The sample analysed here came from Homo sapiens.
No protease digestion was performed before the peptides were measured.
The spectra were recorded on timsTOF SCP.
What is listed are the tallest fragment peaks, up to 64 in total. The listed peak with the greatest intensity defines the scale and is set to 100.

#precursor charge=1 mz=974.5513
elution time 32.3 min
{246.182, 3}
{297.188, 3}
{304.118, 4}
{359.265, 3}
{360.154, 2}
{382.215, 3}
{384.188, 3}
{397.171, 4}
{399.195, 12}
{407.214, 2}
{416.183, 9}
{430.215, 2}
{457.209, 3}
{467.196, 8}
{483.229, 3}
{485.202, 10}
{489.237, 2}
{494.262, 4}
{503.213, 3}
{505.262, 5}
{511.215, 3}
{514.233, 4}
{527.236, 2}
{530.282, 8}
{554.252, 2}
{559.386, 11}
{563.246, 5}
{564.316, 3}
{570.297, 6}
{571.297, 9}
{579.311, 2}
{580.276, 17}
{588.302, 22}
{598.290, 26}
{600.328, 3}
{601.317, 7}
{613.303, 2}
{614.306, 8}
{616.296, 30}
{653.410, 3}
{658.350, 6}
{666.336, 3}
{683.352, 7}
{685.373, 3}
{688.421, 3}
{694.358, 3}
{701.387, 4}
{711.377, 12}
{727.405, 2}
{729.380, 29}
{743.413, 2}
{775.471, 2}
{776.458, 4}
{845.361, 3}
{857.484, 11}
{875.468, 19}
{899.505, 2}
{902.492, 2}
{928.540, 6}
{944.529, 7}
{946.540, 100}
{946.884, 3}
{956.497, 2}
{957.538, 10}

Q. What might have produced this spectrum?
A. AQSESILKV (0.99)

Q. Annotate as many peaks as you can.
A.
246.182 y2
304.118 SES internal
359.265 y3
416.183 b4
485.202 b5-H2O
503.213 b5
559.386 y5
588.302 a6
598.290 b6-H2O
616.296 b6
688.421 y6
701.387 a7
711.377 b7-H2O
729.380 b7
775.471 y7
857.484 b8
957.538 precursor-NH3

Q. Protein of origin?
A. Inverted formin-2 (INF2, Q27J81), residues 400 to 408.

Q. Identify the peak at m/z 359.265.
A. It is y3 at m/z 359.265: the last 3 residues (LKV), charge 1+.

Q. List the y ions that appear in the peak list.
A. y2, y3, y5, y6 and y7.